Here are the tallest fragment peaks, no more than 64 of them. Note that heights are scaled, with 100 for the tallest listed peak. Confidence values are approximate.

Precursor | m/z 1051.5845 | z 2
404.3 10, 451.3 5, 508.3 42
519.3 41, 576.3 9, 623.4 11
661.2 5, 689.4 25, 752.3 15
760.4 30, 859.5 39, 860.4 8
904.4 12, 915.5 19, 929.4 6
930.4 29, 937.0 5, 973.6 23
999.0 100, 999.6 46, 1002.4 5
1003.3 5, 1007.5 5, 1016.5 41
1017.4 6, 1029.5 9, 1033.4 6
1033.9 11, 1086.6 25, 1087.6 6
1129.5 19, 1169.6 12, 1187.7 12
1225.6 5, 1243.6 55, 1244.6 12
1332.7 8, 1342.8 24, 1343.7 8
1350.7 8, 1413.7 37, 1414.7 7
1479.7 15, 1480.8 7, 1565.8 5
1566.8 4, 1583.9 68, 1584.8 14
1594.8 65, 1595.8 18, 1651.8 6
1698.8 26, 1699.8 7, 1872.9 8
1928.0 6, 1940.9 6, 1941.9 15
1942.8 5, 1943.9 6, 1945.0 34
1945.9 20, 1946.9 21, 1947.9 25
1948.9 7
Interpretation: (+304.21)-VDGLAVNLTYEDGK(+304.21) (near certain, 99%)
Chemical formula: C81[13C]14H154N18[15N]4O30; Error: -0.4 ppm; Cleavages seen: 13 of 13; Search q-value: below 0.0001; From protein: DNA ligase (ligA, A0A291QFV7); Position in protein: 124-137; Protein's organism: Streptomyces formicae; Residues the ladder does not order: none
Ions assigned:
- 451.3: y1
- 508.3: y2
- 623.4: y3
- 752.3: y4
- 915.5: y5
- 1016.5: y6
- 1129.5: y7
- 1243.6: y8
- 1342.8: y9
- 1413.7: y10
- 1583.9: y12
- 1698.8: y13
- 404.3: b1
- 519.3: b2
- 576.3: b3
- 689.4: b4
- 760.4: b5
- 859.5: b6
- 973.6: b7
- 1086.6: b8
- 1187.7: b9
- 1350.7: b10
- 1479.7: b11
- 1594.8: b12
- 1651.8: b13
- 1225.6: y8-H2O
- 1565.8: y12-H2O
- 1169.6: b9-H2O
- 1332.7: b10-H2O
- 860.4: b6 iso1
- 1017.4: y6 iso1
- 1087.6: b8 iso1
- 1244.6: y8 iso1
- 1343.7: y9 iso1
- 1414.7: y10 iso1
- 1480.8: b11 iso1
- 1584.8: y12 iso1
- 1595.8: b12 iso1
- 1699.8: y13 iso1

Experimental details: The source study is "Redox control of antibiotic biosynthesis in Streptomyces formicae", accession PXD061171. The sample originates from Streptomyces formicae. The sample: material: whole-cell biomass; medium: SFM agar; time: 5 days growth. Enzyme: trypsin. Recorded with CID fragmentation (instrument: Orbitrap Eclipse). Fragments were measured at unit resolution, so match them within 0.5 m/z.